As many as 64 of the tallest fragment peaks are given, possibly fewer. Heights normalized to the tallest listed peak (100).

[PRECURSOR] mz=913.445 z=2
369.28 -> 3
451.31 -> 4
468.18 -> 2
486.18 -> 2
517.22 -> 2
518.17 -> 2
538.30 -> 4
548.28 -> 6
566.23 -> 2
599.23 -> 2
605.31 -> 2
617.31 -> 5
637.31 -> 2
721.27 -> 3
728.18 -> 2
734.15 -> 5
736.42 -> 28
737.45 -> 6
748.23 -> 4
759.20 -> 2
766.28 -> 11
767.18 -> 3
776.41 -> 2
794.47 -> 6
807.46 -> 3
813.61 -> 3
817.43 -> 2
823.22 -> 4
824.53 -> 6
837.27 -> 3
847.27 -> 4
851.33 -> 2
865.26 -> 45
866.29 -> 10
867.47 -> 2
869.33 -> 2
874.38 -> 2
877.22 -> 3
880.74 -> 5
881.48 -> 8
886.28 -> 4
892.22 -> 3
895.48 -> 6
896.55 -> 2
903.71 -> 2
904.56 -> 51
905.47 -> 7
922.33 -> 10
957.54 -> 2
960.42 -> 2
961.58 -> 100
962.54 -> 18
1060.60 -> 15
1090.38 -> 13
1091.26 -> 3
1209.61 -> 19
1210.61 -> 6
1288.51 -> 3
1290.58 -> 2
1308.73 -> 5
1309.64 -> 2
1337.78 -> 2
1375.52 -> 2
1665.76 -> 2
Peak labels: y1 (451.31) | y2 (538.30) | b6-H2O (599.23) | y9 2+ (605.31) | b6 (617.31) | y4 (736.42) | y4 isotope (737.45) | b7-H2O (748.23) | b7 (766.28) | b7 isotope (767.18) | y5 (807.46) | a8 (837.27) | b8-H2O (847.27) | b8 (865.26) | b8 isotope (866.29) | b9 (922.33) | y7 (961.58) | y7 isotope (962.54) | y8 (1060.60) | b11 (1090.38) | b11 isotope (1091.26) | y9 (1209.61) | y9 isotope (1210.61) | b13 (1288.51) | y10 (1308.73) | y10 isotope (1309.64) | b14 (1375.52)
Possible peptides: {"MADEAVC[+45.9877]VGPAPTSK[+304.2071]": 0.99}
Mods: methylthio (MMTS) blocking on C7 and a TMTpro tag on K15
Theoretical neutral mass: 1824.8745 Da
Matched intensity: 67%
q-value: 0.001
Taxon: Homo sapiens
Measured neutral mass: 1824.875 Da

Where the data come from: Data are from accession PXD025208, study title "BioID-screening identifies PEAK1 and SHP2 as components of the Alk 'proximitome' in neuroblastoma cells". Sample: Homo sapiens. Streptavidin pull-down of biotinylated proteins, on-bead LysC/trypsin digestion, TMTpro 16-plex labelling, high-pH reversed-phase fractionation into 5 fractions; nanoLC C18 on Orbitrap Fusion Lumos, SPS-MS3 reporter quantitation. Recorded for this sample: strain: neuroblastoma cell line expressing inducible ALK-BirA*; material: cells; extract: streptavidin pull-down of biotinylated proteins. Digestion: trypsin. Note that the data were acquired on Orbitrap Fusion Lumos with CID fragmentation. Fragment masses are of low resolution, good to about 0.5 m/z.